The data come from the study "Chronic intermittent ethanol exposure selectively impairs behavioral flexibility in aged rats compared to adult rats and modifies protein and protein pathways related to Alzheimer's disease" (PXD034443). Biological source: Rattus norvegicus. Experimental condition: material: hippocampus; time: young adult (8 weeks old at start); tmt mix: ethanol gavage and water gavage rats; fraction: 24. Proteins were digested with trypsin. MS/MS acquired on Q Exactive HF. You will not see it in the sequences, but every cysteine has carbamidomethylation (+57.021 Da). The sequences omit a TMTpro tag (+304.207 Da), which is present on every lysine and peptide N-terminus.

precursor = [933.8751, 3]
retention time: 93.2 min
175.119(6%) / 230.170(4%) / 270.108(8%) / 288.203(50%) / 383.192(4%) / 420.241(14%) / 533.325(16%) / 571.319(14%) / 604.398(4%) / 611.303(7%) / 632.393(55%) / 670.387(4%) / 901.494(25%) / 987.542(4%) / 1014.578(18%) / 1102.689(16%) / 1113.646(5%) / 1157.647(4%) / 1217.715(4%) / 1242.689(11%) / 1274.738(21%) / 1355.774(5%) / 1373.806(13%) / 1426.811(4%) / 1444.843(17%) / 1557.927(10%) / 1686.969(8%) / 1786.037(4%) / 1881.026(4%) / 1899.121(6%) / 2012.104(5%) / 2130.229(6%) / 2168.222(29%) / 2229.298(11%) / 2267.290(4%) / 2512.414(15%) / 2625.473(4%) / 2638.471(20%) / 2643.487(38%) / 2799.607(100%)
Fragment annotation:
m/z 175.119: y1
m/z 288.203: y2
m/z 571.319: y5
m/z 670.387: y6
m/z 1102.689: y7
m/z 1217.715: y8
m/z 1274.738: y9
m/z 1373.806: y10
m/z 1444.843: y11
m/z 1557.927: y12
m/z 1686.969: y13
m/z 1786.037: y14
m/z 1899.121: y15
m/z 2168.222: y18
m/z 2267.290: y19
m/z 420.241: b1
m/z 533.325: b2
m/z 632.393: b3
m/z 901.494: b6
m/z 1014.578: b7
m/z 1113.646: b8
m/z 1242.689: b9
m/z 1355.774: b10
m/z 1426.811: b11
m/z 2130.229: b15
m/z 2229.298: b16
m/z 2512.414: b19
m/z 604.398: a3
m/z 2799.607: parent
m/z 270.108: internal PGD
m/z 383.192: internal PGDI
m/z 611.303: internal PGDIVE
Peptide call: DIVPGDIVEIAVGDKVPADIR - 99%
Modified residues: only the fixed ones; Calculated mass: 2798.6039 Da; Precursor error: -0.1 ppm; Bond coverage: 16 of 20; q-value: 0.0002; From protein: Sarcoplasmic/endoplasmic reticulum calcium ATPase 2 (Atp2a2, P11507); Position in protein: 144-164; Protein's organism: Rattus norvegicus